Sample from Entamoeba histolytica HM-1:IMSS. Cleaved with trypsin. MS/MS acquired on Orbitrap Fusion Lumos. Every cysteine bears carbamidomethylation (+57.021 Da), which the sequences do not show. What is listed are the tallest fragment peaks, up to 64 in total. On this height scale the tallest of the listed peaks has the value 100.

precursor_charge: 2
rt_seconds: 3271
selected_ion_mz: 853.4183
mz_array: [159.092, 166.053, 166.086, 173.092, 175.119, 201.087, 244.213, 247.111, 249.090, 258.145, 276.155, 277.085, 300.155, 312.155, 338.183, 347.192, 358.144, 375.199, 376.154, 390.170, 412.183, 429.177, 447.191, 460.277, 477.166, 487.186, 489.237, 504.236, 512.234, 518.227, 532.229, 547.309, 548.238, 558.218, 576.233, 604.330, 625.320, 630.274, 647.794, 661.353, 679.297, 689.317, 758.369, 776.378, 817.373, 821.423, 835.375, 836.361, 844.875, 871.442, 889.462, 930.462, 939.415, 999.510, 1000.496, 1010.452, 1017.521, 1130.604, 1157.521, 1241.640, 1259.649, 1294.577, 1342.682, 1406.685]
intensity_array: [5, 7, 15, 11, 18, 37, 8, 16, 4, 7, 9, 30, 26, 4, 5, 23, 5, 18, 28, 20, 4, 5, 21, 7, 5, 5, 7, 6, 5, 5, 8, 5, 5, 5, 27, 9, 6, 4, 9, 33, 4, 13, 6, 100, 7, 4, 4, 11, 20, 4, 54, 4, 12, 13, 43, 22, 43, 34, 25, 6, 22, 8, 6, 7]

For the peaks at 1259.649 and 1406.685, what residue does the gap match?
It works out to 147.036, which fits methionine (M) with oxidation (residue mass 147.035).

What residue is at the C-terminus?
That is lysine (K).

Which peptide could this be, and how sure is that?
AEVM(+15.99)EIQIN(+0.98)GGSIAEK [secure, 99%]

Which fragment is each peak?
776.378 y8; 889.462 y9; 1000.496 y10-NH3; 1017.521 y10; 201.087 b2; 1130.604 y11; 661.353 y7; 277.085 int. M(+15.99)E; 376.154 int. EVM(+15.99); 576.233 b5; 300.155 b3; 347.192 y3; 1259.649 y12; 447.191 b4; 390.170 int. M(+15.99)EI; 247.111 int. VM(+15.99); 999.510 y10-H2O; 689.317 b6; 173.092 a2; 604.330 y6; 276.155 y2; 258.145 y2-H2O; 489.237 int. VM(+15.99)EI; 460.277 y4; 1406.685 y13; 817.373 b7; 625.320 b6-CH4SO; 1342.682 y13-CH4SO; 1241.640 y12-H2O; 758.369 y8-H2O; 358.144 int. EVM(+15.99)-H2O; 548.238 a5; 547.309 y5; 518.227 int. M(+15.99)EIQ; 429.177 b4-H2O; 512.234 b5-CH4SO; 558.218 b5-H2O; 249.090 int. M(+15.99)E-CO; 821.423 precursor-CH4SO++; 930.462 b8

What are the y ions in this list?
y2, y3, y4, y5, y6, y7, y8, y9, y10, y11, y12 and y13.